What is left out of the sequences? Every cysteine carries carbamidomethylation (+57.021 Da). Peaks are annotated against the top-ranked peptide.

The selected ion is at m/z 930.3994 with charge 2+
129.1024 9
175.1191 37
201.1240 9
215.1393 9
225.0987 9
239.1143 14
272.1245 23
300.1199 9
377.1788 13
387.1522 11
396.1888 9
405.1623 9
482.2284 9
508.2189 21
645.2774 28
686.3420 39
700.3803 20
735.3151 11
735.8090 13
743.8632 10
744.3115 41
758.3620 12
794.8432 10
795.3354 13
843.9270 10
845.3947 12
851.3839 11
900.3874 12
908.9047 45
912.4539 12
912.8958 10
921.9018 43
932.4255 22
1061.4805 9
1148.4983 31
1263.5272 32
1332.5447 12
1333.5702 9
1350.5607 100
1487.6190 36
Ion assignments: 175.1191 y1 +R, 377.1788 y3 +SD, 508.2189 y4 +M, 645.2774 y5 +H, 758.3620 y6 +L, 845.3947 y7 +S, 932.4255 y8 +S, 1148.4983 y10 +SE, 1263.5272 y11 +D, 1350.5607 y12 +S, 1487.6190 y13 +H, 744.3115 y13^2+, 794.8432 y14^2+ +T, 851.3839 y15^2+ +L, 272.1245 b2 +[+43.0058]-DL, 1332.5447 y12-H2O, 735.3151 y13-H2O^2+, 201.1240 int SL, 215.1393 int LT, 225.0987 int HS, 239.1143 int TH
ID: [+43.0058]-DLTHSDSESSLHMSDR, 99%
Modifications: carbamylation on the N-terminus
Calculated monoisotopic mass: 1858.7752 Da
Matched intensity: 62%
Bonds covered: 13 of 15
Protein's organism: Homo sapiens

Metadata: This one is from Homo sapiens. Recorded for this sample: clinical group: histologically normal; time: adult; material: monocytes; extract: basic reversed-phase peptide fractionation; method: basic reversed-phase fractionation, LTQ Orbitrap Elite; fraction: 11. The digest was prepared with trypsin. The experiment used HCD for fragmentation.